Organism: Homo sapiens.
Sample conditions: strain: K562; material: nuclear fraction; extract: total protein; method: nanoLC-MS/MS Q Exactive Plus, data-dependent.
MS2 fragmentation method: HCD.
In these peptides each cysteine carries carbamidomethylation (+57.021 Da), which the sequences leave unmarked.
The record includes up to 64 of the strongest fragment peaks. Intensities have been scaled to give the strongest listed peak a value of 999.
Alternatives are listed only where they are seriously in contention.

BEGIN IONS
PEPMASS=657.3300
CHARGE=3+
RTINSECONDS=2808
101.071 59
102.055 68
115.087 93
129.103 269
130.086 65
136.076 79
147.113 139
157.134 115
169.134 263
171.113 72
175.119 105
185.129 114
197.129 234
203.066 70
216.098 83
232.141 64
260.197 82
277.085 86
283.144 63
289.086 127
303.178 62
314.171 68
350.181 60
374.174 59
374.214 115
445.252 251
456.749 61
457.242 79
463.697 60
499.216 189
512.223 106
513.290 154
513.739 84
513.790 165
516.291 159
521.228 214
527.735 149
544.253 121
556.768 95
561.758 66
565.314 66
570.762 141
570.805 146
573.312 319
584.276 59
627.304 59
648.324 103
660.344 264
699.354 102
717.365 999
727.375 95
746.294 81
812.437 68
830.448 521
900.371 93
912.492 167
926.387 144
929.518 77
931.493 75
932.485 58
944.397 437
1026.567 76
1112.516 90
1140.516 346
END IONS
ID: SDEEREPTPVLGSGAAAAGR
Estimated confidence: good, 90%
Close rivals: none in contention
PTMs: none
Monoisotopic mass: 1968.9501 Da
Explained intensity: 67%
Protein match: Lamina-associated polypeptide 2, isoform alpha (TMPO, P42166)
Location: 67-86
Species: Homo sapiens
Precursor neutral mass: 1968.968 Da
Marked peaks: y1 175.119, y2 232.141, y3 303.178, y4 374.214, y5 445.252, y6 516.291, y7 573.312, y8 660.344, y9 717.365, y10 830.448, y11 929.518, y12 1026.567, y12++ 513.790, b2 203.066, b6 746.294, b8 944.397, b9++ 521.228, b10 1140.516, b10++ 570.762, b11++ 627.304, y9-H2O 699.354, y9-H2O++ 350.181, y10-H2O 812.437, y11-NH3 912.492, y11-NH3++ 456.749, b8-H2O 926.387, b8-H2O++ 463.697, b9-H2O++ 512.223, b10-H2O++ 561.758, a10 1112.516, internal PV-CO 169.134, internal LG 171.113, internal PV 197.129, internal SGA 216.098, imm. E 102.055